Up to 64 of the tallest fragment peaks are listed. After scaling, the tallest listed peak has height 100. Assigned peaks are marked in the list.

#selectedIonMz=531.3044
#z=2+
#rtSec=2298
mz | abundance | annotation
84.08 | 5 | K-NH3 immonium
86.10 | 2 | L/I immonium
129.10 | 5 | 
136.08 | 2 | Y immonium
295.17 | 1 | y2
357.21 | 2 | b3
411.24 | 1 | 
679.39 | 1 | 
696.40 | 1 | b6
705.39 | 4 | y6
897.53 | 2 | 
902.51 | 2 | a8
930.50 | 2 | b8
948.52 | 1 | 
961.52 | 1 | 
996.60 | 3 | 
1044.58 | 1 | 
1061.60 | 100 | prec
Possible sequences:
1) KLDPNKAYI - 90%
Elemental formula: C49H80N12O14; Backbone bonds with an ion: 4 of 8; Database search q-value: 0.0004; Order not fixed by the main ion series: K1-D3, P4-K6

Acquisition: The specimen is from Homo sapiens. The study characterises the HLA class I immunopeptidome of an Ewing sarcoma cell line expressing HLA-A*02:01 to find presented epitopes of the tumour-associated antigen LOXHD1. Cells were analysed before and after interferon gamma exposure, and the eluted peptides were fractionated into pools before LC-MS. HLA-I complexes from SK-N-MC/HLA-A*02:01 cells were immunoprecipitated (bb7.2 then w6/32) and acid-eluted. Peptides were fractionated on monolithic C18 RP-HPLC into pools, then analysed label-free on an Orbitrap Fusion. Sample conditions: run type: fraction series; strain: SK-N-MC expressing HLA-A*02:01; material: cells; health: Ewing sarcoma; treatment: untreated; extract: HLA class I peptides (bb7.2 immunoprecipitation); fraction: 6. Measurement was carried out with no protease digestion. Mass spectrometer: Orbitrap Fusion.